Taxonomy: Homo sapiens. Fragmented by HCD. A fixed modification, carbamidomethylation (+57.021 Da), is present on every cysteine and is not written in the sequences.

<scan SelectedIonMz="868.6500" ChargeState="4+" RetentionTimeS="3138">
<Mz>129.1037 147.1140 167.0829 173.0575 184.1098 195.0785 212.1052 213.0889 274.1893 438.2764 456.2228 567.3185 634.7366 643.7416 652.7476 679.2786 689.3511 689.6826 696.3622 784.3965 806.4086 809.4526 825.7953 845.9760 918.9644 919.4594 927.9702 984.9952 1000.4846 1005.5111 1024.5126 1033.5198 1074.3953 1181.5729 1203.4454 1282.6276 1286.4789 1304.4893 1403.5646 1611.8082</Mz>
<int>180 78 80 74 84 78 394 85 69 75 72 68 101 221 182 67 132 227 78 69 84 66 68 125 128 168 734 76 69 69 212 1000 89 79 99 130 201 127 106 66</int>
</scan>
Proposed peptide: [Acetyl]-DEDTKDDSEETVPNPFSQLTDQELEEYKK
Estimated confidence: very likely
Runners-up: none in contention
Modifications: acetylation on the N-terminus; Elemental formula: C147H223N35O62; Error: +9.7 ppm; Bonds covered: 10 of 28; Source protein: Beta-adducin (ADD2, P35612); Protein positions: 542-570; Organism: Homo sapiens; Neutral mass: 3470.571 Da
Peak labels:
129.1037	y1-H2O
147.1140	y1
184.1098	internal-PN-CO
212.1052	internal-PN
438.2764	y3
567.3185	y4
689.3511	y17+++
689.6826	y17+++ iso1
696.3622	y5
809.4526	y6
918.9644	y15-H2O++
919.4594	y15-NH3++
927.9702	y15++
984.9952	y16++
1024.5126	y17-H2O++
1033.5198	y17++
1181.5729	y9
1282.6276	y10